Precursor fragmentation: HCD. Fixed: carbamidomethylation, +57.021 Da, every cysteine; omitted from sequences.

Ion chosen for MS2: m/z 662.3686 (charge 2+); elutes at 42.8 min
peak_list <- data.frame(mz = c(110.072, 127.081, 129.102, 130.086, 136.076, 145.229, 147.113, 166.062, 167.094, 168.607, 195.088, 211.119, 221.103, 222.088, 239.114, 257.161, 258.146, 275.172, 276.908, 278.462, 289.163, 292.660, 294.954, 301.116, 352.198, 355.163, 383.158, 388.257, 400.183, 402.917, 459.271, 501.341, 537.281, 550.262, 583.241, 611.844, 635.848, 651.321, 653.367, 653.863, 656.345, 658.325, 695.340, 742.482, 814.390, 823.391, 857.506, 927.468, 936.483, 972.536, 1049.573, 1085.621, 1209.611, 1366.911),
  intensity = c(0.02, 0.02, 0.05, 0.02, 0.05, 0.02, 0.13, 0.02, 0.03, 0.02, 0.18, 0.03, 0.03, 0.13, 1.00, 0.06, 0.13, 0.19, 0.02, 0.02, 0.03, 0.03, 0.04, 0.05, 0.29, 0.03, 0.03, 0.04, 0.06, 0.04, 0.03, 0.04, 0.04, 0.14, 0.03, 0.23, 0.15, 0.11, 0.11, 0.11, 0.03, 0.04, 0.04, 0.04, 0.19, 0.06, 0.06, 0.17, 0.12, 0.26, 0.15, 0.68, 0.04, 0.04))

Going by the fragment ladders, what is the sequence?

Neutral precursor mass: 1322.723 Da, from m/z 662.3686 at charge 2+.

Here is the y series, read from the C-terminus and starting from water plus a proton (19.018):
y1 147.113: +128.095 = K
y2 275.172: +128.059 = Q
y3 388.257: +113.085 = L/I
y4 501.341: +113.084 = L/I
y6 742.482: +241.141 = a gap, perhaps L/I + Q
y7 857.506: +115.024 = D
y8 972.536: +115.030 = D
y9 1085.621: +113.085 = L/I
Interval from the last y ion to the full peptide (MH+): 238.11 = a gap, perhaps H + T

b ladder, starting at 1.007 for a proton, read from the N-terminus:
b2 239.114: +238.107 = a gap, perhaps H + T
b3 352.198: +113.084 = L/I
b ion 695.340: +343.142 = a gap of unknown composition
b ion 823.391: +128.051 = Q
b ion 936.483: +113.092 = L/I
b ion 1049.573: +113.090 = L/I
Difference between MH+ less water and the last b ion: 256.15 = a gap, perhaps K + Q

From b 695.340, y 742.482 and the neutral mass: 113.08 = L/I

Combined: [gap 238.107]LDDLQLLQK. These steps give only the mass of each gap. Leu and Ile weigh the same, so both are written L.

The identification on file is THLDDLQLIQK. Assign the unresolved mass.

238.107 = TH (calculated 238.107)
The whole peptide comes to 1322.719 Da, against 1322.723 measured.

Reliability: near certain
Matched peaks: 239.114 [b2], 1085.621 [y9], 352.198 [b3], 972.536 [y8], 611.844 [y10^2], 275.172 [y2], 1049.573 [b9], 258.146 [y2-NH3], 147.113 [y1], 936.483 [b8], 653.863 [prec-NH3^2], 653.367 [prec-H2O^2], 823.391 [b7], 257.161 [y2-H2O], 857.506 [y7], 129.102 [y1-H2O], 742.482 [y6], 388.257 [y3], 501.341 [y4], 695.340 [b6], 221.103 [b2-H2O], 211.119 [a2], 130.086 [y1-NH3], 110.072 [imm(H)]